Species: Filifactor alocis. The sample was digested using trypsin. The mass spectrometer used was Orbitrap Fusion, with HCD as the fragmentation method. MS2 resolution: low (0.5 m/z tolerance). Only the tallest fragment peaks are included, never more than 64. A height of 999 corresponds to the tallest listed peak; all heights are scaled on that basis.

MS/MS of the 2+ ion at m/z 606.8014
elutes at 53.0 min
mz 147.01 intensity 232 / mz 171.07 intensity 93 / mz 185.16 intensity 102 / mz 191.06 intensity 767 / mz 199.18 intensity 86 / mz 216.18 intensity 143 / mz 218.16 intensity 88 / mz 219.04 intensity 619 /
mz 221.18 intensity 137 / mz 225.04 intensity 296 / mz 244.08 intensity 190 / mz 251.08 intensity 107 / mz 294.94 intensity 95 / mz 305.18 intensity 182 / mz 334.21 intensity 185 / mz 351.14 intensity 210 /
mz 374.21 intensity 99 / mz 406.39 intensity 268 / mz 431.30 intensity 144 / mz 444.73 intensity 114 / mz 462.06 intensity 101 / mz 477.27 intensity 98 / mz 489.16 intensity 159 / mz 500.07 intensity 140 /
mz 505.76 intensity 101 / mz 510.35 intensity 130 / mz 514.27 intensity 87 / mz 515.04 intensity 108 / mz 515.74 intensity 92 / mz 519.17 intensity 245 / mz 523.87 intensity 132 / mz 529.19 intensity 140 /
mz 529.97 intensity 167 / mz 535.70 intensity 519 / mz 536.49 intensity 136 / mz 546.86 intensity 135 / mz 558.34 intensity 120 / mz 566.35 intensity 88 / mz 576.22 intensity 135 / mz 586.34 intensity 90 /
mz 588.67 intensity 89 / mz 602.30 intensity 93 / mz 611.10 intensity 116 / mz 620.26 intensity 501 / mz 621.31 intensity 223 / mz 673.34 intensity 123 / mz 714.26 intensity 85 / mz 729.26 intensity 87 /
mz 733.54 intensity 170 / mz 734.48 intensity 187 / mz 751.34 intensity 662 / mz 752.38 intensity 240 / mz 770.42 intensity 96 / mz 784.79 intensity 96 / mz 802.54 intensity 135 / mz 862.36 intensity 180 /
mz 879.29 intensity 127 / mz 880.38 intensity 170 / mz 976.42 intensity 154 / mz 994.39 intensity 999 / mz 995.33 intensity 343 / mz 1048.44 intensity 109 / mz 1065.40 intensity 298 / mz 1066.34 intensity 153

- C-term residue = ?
  K, that is, lysine.

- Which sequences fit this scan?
  FADQMTLTGTK (99%)

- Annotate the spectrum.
  y1 147.01; y3 305.18; y5 519.17; y6 620.26; y7 751.34; y8 879.29; y9 994.39; y10 1065.40; b2 219.04; b3 334.21; b4 462.06; y6-H2O 602.30; y8-NH3 862.36; y9-H2O 976.42; b5-NH3 576.22; a2 191.06; a8 880.38; b10-H2O or y10-NH3 1048.44; y6 13C 621.31; y7 13C 752.38; y9 13C 995.33